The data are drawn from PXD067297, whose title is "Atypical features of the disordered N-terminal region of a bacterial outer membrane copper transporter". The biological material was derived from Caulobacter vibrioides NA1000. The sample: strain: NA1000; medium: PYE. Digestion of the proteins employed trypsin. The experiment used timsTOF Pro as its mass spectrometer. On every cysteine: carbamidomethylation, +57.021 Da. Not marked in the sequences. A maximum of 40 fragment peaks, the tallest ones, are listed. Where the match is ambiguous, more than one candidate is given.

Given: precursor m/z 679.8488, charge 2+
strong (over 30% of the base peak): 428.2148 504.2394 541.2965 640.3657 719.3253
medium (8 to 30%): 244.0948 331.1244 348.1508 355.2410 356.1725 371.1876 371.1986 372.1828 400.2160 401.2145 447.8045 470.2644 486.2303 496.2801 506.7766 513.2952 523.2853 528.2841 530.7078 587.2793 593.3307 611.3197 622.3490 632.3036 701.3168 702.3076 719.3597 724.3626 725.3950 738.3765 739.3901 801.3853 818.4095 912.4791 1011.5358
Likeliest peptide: AVADALVSQGVSQN
Match probability: 99%
Elemental formula: C56H95N17O22 | Mass error: -0.5 ppm | Bond coverage: 7 of 13 | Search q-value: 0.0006 | Organism: Caulobacter vibrioides | Measured neutral mass: 1357.683 Da | Order not fixed by the main ion series: A1-A5, S12-N14
Peak annotations: 541.30 b6; 719.33 y7; 640.37 b7; 428.21 b5; 504.24 y5; 632.30 y6; 701.32 y7-H2O; 818.41 y8; 244.09 y2-NH3; 912.48 b10; 702.31 y7-NH3; 348.15 y3; 523.29 b6-H2O; 1011.54 b11; 622.35 b7-H2O; 331.12 y3-NH3; 801.39 y8-NH3; 486.23 y5-H2O; 400.22 a5